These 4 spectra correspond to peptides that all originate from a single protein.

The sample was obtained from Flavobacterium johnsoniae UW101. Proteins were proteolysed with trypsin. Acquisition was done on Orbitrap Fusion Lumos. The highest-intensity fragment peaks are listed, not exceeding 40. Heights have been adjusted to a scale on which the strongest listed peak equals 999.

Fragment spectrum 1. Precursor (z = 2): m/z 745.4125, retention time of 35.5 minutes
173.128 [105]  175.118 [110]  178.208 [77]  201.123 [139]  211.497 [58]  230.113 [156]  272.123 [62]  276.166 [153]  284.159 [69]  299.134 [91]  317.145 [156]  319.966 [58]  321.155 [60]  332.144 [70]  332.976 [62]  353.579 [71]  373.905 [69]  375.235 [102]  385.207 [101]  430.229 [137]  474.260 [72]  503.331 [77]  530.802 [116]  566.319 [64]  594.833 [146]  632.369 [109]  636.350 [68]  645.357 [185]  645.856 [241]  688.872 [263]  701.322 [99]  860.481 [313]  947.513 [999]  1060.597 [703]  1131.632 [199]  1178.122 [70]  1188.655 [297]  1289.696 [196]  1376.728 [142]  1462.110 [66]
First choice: ISTGALSDLEKVTR
Certainty: 0.99
Ion assignments: 173.128 [a2], 175.118 [y1], 201.123 [b2], 230.113 [internal-TGA], 276.166 [y2], 284.159 [b3-H2O], 317.145 [internal-STGA], 375.235 [y3], 430.229 [b5], 474.260 [y8 2+], 503.331 [y4], 530.802 [y9 2+], 566.319 [y10 2+], 594.833 [y11 2+], 632.369 [y5], 636.350 [y12-H2O 2+], 645.357 [y12 2+], 645.856 [y12 2+ isotope], 688.872 [y13 2+], 860.481 [y7], 947.513 [y8], 1060.597 [y9], 1131.632 [y10], 1188.655 [y11], 1289.696 [y12], 1376.728 [y13]

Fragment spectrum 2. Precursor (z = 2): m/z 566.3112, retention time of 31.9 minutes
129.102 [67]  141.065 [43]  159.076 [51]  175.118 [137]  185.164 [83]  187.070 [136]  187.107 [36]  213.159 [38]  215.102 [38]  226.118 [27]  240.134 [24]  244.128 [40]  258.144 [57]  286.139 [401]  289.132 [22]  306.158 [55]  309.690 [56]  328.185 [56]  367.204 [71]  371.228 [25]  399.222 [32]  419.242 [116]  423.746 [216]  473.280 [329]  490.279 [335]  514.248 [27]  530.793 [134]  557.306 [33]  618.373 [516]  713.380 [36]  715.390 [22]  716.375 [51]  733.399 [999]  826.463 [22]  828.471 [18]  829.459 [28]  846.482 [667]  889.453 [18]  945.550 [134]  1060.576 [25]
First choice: ADVLDKALMR
Certainty: 0.99
Ion assignments: 159.076 [a2], 175.118 [y1], 185.164 [internal-VL-CO], 187.070 [b2], 187.107 [internal-DV-CO], 213.159 [internal-VL], 215.102 [internal-DV], 244.128 [internal-DK], 258.144 [a3], 286.139 [b3], 289.132 [y2-NH3], 306.158 [y2], 309.690 [y5 2+], 328.185 [internal-DVL], 367.204 [y6 2+], 371.228 [a4], 399.222 [b4], 419.242 [y3], 423.746 [y7 2+], 473.280 [y8 2+], 490.279 [y4], 514.248 [b5], 530.793 [y9 2+], 557.306 [parent-H2O 2+], 618.373 [y5], 713.380 [b7], 715.390 [y6-H2O], 716.375 [y6-NH3], 733.399 [y6], 826.463 [b8], 828.471 [y7-H2O], 829.459 [y7-NH3], 846.482 [y7], 945.550 [y8], 1060.576 [y9]

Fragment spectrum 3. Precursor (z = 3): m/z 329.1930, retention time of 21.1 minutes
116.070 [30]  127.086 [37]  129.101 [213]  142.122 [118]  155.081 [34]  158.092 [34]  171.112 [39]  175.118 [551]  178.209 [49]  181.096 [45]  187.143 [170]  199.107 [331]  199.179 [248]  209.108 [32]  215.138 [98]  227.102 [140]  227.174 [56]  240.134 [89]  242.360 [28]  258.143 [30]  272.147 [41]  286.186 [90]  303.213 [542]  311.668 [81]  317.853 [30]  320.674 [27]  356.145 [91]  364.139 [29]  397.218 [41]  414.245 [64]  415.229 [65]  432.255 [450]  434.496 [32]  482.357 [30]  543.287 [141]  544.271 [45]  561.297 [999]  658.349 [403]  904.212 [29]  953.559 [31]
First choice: IITPEEKR
Certainty: 0.99
Ion assignments: 158.092 [y1-NH3], 171.112 [internal-TP-CO], 175.118 [y1], 181.096 [internal-TP-H2O], 187.143 [internal-IT-CO], 199.107 [internal-TP], 199.179 [a2], 215.138 [internal-IT], 227.102 [internal-PE], 227.174 [b2], 240.134 [internal-EK-H2O], 258.143 [internal-EK], 272.147 [y4-H2O 2+], 286.186 [y2-NH3], 303.213 [y2], 320.674 [y5-H2O 2+], 356.145 [internal-PEE], 414.245 [y3-H2O], 415.229 [y3-NH3], 432.255 [y3], 543.287 [y4-H2O], 544.271 [y4-NH3], 561.297 [y4], 658.349 [y5]

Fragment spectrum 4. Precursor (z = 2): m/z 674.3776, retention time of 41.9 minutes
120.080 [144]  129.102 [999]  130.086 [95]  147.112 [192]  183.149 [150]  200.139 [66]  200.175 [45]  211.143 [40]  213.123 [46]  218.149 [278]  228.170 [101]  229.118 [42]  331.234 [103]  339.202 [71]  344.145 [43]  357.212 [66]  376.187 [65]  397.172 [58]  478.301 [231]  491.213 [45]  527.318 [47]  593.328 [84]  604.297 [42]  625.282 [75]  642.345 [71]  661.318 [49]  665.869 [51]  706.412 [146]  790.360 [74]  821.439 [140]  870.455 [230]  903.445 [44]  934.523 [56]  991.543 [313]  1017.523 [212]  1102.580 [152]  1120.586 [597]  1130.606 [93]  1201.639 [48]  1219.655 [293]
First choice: KVEGLDLDFLAK
Certainty: 0.99
Ion assignments: 120.080 [imm. F], 129.102 [y1-H2O], 130.086 [y1-NH3], 147.112 [y1], 200.139 [y2-H2O], 200.175 [a2], 211.143 [b2-NH3], 218.149 [y2], 228.170 [b2], 229.118 [internal-VE], 331.234 [y3], 339.202 [b3-H2O], 344.145 [internal-DLD], 357.212 [b3], 376.187 [internal-LDF], 478.301 [y4], 491.213 [internal-DLDF], 527.318 [b5], 593.328 [y5], 642.345 [b6], 665.869 [parent-NH3 2+], 706.412 [y6], 821.439 [y7], 870.455 [b8], 934.523 [y8], 991.543 [y9], 1017.523 [b9], 1102.580 [y10-H2O], 1120.586 [y10], 1130.606 [b10], 1201.639 [b11], 1219.655 [y11]

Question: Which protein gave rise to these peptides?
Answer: ATP-dependent zinc metalloprotease FtsH (ftsH, A5FGN4).

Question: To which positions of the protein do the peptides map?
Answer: ADVLDKALMR (341-350), KVEGLDLDFLAK (381-392), IITPEEKR (443-450), ISTGALSDLEKVTR (523-536).

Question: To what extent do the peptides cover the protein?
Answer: Of 641 residues, they cover 44 (7%).